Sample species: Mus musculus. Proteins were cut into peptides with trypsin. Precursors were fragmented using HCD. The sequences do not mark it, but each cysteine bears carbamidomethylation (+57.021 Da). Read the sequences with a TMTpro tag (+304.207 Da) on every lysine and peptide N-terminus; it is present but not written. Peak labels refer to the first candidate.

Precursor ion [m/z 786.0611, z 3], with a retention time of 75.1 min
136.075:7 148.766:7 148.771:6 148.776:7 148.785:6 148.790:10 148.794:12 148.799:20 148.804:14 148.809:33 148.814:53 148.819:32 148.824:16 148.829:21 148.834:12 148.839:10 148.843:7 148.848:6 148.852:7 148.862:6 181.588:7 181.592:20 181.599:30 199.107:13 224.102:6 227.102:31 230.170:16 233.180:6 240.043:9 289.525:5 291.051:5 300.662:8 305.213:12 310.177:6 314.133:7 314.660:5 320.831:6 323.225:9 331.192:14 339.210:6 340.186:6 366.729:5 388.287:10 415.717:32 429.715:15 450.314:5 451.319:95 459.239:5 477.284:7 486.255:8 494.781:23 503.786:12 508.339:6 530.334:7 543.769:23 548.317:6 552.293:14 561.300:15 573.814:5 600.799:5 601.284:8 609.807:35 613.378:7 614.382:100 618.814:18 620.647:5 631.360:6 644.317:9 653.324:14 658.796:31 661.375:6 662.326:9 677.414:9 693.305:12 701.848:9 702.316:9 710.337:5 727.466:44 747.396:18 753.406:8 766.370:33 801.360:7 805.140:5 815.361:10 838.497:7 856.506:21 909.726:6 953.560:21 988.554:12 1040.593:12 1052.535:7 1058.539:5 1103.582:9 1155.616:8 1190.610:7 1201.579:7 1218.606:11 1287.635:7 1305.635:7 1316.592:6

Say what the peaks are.
451.319: y1+ | 614.382: y2+ | 727.466: y3+ | 856.506: y4+ | 953.560: y5+ | 477.284: y5++ | 1040.593: y6+ | 1155.616: y7+ | 314.660: b2++ | 429.715: b4++ | 486.255: b5++ | 543.769: b6++ | 601.284: b7++ | 1316.592: b8+ | 658.796: b8++ | 702.316: b9++ | 815.361: b11++ | 838.497: y4-H2O+ | 530.334: b2-H3PO4+ | 661.375: b3-H3PO4+ | 331.192: b3-H3PO4++ | 988.554: b6-H3PO4+ | 494.781: b6-H3PO4++ | 1103.582: b7-H3PO4+ | 552.293: b7-H3PO4++ | 1218.606: b8-H3PO4+ | 609.807: b8-H3PO4++ | 1305.635: b9-H3PO4+ | 653.324: b9-H3PO4++ | 693.305: b9-H2O++ | 701.848: b10-H3PO4++ | 766.370: b11-H3PO4++ | 753.406: parent-H3PO4+++ | 199.107: PE-CO internal | 227.102: PE internal | 314.133: SPE internal | 340.186: PEI internal | 136.075: imm Y | 305.213: intact tag

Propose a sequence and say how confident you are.
RS(ph)MVLDDDSPEIYK - almost certain, 99%

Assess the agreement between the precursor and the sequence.
-2.7 ppm, based on a calculated m/z of 786.0632.